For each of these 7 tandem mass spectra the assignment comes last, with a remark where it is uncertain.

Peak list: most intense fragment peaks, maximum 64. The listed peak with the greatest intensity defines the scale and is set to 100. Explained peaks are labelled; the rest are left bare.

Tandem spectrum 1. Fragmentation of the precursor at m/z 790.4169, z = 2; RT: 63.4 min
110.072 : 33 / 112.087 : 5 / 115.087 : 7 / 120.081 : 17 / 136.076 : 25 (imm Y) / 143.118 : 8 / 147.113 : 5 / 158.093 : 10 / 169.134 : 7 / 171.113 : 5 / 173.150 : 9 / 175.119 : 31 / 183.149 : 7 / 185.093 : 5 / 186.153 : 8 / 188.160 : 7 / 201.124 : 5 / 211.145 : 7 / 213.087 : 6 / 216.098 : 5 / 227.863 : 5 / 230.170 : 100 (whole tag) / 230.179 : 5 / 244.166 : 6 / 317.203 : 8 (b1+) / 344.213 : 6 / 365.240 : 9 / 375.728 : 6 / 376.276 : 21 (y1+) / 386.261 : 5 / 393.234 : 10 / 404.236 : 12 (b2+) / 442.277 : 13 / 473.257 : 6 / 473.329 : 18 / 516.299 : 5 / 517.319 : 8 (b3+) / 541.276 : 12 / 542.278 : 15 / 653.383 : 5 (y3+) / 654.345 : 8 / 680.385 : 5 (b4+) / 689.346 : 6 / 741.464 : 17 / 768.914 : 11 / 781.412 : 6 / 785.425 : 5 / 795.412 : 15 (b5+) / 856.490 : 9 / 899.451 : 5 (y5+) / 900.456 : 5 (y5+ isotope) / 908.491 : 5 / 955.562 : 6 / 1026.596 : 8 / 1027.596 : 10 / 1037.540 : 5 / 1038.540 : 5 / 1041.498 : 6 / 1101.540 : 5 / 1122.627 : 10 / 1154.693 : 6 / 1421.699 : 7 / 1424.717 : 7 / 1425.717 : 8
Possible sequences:
1. [TMT6plex]-SSLYDMNYK[TMT6plex] as its M+1 isotope: favoured

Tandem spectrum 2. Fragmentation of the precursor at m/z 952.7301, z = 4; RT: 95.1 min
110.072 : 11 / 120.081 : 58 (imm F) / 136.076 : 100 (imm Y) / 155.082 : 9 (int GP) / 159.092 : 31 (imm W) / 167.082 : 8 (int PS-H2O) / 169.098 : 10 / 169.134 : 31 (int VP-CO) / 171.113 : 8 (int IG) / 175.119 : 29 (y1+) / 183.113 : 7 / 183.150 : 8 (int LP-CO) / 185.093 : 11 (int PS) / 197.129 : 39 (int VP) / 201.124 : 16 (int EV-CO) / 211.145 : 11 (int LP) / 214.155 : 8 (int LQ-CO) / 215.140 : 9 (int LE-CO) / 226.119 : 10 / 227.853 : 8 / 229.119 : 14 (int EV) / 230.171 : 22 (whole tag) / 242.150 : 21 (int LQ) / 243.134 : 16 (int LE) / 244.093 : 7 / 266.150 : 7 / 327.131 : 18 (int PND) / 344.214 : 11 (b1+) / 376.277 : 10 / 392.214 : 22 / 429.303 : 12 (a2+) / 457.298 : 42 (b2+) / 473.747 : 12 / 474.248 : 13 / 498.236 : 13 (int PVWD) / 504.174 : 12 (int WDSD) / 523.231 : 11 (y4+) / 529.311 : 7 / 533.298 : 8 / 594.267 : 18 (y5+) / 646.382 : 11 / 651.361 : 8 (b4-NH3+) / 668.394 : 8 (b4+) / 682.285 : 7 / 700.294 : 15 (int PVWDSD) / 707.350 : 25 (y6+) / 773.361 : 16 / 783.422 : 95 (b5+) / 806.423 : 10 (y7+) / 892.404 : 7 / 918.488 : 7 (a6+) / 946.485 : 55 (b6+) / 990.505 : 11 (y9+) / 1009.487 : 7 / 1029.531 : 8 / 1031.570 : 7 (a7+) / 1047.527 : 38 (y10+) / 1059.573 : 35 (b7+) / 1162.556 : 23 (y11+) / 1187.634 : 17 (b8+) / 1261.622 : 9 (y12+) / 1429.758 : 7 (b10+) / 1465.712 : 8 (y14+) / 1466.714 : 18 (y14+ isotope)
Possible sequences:
1. [TMT6plex]-NLPNDYLQLEVPVWDSDIGFVDGPSVLATC[Carbamidomethyl]SR as its M+2 isotope: secure

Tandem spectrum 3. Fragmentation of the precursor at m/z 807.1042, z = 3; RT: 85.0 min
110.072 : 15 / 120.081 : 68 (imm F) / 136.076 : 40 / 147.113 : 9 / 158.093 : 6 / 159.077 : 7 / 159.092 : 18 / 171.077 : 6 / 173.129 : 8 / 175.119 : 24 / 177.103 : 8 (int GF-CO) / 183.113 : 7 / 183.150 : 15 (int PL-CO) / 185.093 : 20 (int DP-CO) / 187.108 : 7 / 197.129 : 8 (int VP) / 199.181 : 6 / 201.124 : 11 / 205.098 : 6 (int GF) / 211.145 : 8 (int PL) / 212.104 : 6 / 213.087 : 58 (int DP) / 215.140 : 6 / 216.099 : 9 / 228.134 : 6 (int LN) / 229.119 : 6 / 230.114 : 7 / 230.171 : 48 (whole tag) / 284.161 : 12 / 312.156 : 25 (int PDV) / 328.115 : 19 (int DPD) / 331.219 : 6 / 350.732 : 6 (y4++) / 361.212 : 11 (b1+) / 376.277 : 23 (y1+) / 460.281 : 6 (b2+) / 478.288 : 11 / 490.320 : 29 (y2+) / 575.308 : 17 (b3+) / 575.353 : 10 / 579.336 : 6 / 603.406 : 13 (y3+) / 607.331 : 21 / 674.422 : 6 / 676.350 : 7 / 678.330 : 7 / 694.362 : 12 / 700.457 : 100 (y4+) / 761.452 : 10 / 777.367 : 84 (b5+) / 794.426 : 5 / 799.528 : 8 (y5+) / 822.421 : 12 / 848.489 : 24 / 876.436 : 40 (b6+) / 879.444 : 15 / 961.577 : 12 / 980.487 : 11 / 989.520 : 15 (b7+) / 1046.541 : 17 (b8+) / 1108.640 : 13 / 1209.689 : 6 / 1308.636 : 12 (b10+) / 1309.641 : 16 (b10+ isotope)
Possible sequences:
1. [TMT6plex]-MVDSDVLGFDPDVVPLNK[TMT6plex] as its M+1 isotope: secure

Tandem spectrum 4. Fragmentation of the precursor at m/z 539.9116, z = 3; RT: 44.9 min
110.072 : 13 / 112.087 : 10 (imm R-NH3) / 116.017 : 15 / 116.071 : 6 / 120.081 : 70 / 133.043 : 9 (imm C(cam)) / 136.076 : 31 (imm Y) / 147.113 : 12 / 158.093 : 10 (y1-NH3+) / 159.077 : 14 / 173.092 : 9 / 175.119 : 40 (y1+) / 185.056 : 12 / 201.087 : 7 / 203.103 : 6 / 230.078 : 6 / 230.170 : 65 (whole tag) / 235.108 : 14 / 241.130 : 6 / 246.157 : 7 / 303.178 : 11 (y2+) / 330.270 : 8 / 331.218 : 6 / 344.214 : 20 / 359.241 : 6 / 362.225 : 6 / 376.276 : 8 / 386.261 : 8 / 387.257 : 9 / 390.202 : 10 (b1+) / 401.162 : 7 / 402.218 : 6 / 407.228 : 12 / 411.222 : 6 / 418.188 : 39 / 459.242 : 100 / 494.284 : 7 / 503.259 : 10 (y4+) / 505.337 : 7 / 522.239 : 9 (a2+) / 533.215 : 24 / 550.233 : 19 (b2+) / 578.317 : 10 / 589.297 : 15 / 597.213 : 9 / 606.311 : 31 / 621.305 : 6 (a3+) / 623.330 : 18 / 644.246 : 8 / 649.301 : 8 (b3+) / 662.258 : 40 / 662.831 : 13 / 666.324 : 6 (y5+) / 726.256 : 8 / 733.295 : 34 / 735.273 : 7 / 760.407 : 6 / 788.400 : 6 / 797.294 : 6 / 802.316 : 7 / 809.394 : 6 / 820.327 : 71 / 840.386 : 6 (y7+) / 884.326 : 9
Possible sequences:
1. [TMT6plex]-C[Carbamidomethyl]C[Carbamidomethyl]VQ[Deamidated]SSYAEQR: favoured

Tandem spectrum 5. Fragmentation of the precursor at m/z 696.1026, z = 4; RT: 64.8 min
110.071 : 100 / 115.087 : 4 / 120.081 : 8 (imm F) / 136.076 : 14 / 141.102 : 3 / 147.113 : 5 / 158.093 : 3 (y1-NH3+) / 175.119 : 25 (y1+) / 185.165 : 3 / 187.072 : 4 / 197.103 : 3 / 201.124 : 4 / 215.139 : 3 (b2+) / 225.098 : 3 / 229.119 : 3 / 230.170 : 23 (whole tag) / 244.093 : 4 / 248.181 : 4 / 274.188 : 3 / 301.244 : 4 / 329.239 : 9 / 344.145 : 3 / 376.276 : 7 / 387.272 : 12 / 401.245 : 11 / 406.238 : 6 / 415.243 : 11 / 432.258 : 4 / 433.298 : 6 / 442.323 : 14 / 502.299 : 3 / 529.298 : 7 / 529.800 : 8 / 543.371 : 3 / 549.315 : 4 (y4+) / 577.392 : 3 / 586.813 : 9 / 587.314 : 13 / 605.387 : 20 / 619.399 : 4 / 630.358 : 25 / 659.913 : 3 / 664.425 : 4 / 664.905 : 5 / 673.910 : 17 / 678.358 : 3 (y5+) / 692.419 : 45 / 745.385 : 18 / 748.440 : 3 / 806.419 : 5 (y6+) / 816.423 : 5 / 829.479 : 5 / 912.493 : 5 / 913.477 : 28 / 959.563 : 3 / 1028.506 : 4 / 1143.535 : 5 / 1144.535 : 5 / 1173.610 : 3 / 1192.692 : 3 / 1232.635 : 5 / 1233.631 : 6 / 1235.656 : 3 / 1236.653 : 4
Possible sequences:
1. ITSENPDEGFK[TMT6plex]PSSGTVQELNFR: probable

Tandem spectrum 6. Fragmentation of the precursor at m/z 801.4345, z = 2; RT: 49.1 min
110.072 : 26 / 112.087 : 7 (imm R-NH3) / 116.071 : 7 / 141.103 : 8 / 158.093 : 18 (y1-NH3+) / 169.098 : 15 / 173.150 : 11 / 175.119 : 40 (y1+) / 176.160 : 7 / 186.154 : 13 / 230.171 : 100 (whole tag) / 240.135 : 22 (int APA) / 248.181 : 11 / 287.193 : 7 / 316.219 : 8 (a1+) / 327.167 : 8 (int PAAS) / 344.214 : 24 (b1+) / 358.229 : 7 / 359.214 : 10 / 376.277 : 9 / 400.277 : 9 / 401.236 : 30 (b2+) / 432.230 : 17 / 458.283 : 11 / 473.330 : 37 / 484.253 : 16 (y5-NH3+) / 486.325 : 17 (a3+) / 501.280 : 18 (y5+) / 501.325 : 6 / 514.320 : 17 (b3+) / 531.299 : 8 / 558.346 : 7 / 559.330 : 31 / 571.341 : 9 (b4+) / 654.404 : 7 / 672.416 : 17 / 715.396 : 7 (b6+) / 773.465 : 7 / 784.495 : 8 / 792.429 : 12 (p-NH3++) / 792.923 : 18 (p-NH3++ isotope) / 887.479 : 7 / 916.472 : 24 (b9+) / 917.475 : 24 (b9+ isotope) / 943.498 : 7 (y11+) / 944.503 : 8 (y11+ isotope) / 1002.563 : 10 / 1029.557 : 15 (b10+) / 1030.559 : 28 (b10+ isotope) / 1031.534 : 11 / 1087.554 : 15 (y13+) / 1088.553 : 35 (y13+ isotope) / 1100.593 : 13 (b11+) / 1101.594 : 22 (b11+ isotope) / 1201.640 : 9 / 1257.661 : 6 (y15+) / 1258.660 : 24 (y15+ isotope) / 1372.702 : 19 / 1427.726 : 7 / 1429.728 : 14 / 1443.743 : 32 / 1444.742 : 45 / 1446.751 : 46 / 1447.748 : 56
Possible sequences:
1. [TMT6plex]-NGIGSGSGGLAPAASR as its M+1 isotope: secure

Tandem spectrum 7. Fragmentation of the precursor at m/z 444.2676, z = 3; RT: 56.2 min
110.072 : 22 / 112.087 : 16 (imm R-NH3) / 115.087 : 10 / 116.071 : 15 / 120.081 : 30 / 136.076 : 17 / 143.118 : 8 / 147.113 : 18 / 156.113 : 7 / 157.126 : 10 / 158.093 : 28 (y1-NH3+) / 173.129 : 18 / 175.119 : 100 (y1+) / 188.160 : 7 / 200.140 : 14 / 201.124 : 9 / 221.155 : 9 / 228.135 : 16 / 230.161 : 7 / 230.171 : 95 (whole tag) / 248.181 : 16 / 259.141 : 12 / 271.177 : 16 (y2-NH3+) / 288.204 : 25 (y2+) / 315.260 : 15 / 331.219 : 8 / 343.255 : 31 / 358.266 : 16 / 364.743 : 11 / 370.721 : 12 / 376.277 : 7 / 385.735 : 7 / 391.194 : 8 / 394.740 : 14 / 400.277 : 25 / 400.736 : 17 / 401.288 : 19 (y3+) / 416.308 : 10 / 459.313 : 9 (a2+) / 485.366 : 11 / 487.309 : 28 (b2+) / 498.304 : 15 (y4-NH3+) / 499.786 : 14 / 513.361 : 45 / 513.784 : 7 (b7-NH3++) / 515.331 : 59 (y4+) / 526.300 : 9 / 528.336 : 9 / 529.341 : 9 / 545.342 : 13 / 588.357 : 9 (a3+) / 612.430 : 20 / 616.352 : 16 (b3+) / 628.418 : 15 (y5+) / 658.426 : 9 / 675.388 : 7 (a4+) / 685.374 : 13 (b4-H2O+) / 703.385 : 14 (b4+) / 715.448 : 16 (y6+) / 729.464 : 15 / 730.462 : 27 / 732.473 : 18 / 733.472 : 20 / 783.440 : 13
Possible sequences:
1. K[TMT6plex]EESLNLLR: favoured
2. [TMT6plex]-KEESLNLLR: outside chance

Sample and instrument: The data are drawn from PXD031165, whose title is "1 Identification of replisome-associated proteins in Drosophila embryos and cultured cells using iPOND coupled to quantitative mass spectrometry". The sample originates from Drosophila melanogaster. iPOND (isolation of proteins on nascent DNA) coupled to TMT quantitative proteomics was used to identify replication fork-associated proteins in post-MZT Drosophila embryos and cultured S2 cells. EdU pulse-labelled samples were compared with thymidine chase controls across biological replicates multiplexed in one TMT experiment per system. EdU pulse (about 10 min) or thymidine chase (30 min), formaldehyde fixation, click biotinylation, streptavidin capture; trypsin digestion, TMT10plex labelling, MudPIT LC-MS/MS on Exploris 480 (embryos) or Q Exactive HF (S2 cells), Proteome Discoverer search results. Proteolytic enzyme: trypsin. Precursor fragmentation: HCD.